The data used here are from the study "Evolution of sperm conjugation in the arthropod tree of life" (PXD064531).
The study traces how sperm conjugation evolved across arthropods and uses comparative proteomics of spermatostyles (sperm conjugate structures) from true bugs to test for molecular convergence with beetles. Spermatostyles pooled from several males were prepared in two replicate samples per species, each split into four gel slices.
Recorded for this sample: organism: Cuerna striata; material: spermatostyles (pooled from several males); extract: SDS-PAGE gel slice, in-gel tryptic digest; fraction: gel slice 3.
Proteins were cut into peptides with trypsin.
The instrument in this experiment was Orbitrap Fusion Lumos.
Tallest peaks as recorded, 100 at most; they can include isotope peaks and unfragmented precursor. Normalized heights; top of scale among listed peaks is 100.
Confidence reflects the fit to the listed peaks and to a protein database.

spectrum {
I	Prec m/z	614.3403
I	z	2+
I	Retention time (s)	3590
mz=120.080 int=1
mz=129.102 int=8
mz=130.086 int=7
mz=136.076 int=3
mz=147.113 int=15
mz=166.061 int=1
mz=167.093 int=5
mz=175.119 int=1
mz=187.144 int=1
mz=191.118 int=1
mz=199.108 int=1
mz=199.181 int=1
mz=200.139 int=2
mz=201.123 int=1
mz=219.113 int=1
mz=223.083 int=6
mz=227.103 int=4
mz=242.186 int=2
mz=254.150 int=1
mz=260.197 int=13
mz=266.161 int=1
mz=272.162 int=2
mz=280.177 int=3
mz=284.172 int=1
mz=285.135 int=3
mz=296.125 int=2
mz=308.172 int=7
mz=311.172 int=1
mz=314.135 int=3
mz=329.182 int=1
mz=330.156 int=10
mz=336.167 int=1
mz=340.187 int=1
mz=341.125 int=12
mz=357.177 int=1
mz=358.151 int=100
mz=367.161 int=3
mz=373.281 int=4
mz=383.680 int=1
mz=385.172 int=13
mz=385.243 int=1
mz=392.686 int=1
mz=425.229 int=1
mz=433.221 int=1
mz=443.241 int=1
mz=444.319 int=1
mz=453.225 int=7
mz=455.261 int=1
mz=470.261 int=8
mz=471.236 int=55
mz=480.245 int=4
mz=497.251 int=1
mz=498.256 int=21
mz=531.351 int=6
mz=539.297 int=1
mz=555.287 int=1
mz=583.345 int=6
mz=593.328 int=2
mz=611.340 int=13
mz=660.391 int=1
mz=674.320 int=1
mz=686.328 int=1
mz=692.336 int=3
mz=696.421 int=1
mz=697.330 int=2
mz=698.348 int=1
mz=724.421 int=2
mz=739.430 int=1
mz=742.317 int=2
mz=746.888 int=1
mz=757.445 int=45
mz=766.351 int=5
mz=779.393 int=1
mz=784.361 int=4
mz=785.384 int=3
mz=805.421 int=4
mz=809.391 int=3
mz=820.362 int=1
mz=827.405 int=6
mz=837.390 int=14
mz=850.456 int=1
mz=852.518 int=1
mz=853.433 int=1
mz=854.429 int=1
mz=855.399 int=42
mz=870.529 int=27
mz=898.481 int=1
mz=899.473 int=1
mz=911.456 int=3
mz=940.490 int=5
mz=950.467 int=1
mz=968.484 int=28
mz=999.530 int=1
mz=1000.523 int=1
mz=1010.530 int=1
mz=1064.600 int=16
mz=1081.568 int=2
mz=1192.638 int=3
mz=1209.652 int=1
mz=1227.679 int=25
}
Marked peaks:
ion	m/z
b2	358.151
b3	471.236
y7	757.445
b7	855.399
b8	968.484
y8	870.529
parent	1227.679
int PESAI	498.256
y1	147.113
b7-H2O	837.390
int PESAII	611.340
y2	260.197
int PESA	385.172
a2	330.156
y1-H2O	129.102
y1-NH3	130.086
int H[+57.0215]L	308.172
b3-H2O	453.225
a7	827.405
y5	531.351
a8	940.490
b6-H2O	766.351
b6	784.361
y3	373.281
int PE	227.103
int PES	314.135
int H[+57.0215]L-CO	280.177
Y immonium	136.076
int SAI	272.162
b9	1081.568
b5	697.330
y2-H2O	242.186
int PES-H2O	296.125
y4	444.319
b8-H2O	950.467
int SAII	385.243
b6-H2O++	383.680
a3	443.241
y6	660.391
y7-H2O	739.430
b6++	392.686
int PE-CO	199.108
y8-H2O	852.518
int LPE	340.187
int SAI-H2O	254.150
Likeliest peptide: YH[+57.0215]LPESAIIK
Certainty: 0.70
Runners-up: [+57.0215]-YHLPESAIIK (0.05); other (0.25)
Same sequence; the site is what is uncertain.
Precursor neutral mass: 1226.666 Da